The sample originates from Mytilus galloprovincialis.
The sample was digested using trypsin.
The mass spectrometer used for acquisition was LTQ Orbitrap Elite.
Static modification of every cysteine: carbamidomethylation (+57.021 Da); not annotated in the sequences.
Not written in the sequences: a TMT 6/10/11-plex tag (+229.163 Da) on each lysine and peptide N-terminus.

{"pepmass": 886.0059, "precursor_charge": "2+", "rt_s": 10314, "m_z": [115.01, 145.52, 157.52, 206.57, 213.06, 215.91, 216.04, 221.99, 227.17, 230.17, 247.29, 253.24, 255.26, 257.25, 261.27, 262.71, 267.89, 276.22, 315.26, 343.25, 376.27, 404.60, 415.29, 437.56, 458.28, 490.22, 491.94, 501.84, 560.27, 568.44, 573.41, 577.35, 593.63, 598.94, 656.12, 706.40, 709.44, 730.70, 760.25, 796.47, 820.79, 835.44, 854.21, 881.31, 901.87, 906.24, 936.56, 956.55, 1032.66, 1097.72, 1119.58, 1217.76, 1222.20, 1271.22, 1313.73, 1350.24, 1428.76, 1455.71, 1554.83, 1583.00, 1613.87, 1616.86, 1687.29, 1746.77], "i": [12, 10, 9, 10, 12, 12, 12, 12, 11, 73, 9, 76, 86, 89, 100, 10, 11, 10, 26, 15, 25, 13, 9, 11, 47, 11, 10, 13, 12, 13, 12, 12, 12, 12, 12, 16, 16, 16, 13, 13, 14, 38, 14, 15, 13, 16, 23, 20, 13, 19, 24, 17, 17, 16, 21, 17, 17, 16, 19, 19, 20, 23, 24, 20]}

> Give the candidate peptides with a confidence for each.
IDFTEVQGLYK
ID confidence: firm

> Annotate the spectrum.
230.17 = tag ion | 458.28 = b2 | 835.44 = b5 | 315.26 = a1 | 376.27 = y1 | 1119.58 = b8 | 936.56 = y6 | 1313.73 = y9 | 1428.76 = y10 | 709.44 = y4 | 706.40 = b4 | 343.25 = b1 | 577.35 = a3

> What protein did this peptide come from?
Protocadherin Fat 4 (MGAL_10B034326, A0A8B6E396), residues 116 to 126; the same sequence is also encoded elsewhere (other genes: 1).

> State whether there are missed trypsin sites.
No site was missed.

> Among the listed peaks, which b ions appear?
b1, b2, b4, b5 and b8.

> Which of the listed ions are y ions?
y1, y4, y6, y9 and y10.